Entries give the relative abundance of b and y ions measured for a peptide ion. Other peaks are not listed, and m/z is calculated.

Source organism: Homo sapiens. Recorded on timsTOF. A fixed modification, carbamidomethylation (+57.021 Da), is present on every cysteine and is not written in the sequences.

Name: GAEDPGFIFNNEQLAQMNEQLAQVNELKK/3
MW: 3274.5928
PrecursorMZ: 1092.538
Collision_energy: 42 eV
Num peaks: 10
373.135 57 b4
470.188 66 b5
631.377 40 y5
674.278 27 b7
787.362 33 b8
858.504 99 y7
929.541 100 y8
934.430 77 b9
1375.203 66 y23^2
1413.770 65 y12

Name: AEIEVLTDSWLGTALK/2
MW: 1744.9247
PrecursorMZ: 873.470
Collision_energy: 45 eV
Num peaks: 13
314.171 48 b3
432.282 53 y4
443.214 61 b4
489.303 100 y5
542.282 61 b5
602.387 47 y6
655.366 49 b6
788.466 9 y7
875.499 93 y8
990.525 82 y9
1091.573 42 y10
1204.657 18 y11
1303.726 59 y12

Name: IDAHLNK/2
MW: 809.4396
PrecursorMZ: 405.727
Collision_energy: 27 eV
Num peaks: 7
261.156 33 y2
374.240 31 y3
437.214 39 b4
511.299 32 y4
550.298 58 b5
664.341 27 b6
697.363 100 y6

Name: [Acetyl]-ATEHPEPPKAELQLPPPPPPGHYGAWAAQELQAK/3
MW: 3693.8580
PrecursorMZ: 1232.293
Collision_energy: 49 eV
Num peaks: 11
344.145 75 b3
481.204 73 b4
707.299 45 b6
787.431 52 y7
840.933 73 b15^2
889.460 64 b16^2
910.958 59 y17^2
959.484 83 y18^2
986.512 62 b18^2
1056.537 100 y20^2
1233.650 65 y23^2

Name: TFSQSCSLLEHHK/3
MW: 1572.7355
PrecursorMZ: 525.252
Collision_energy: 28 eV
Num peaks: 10
284.172 87 y2
421.231 79 y3
550.273 32 y4
555.772 73 y9^2
663.317 100 y11^2
663.357 49 y5
776.441 47 y6
798.309 22 b7
863.473 10 y7
1110.536 43 y9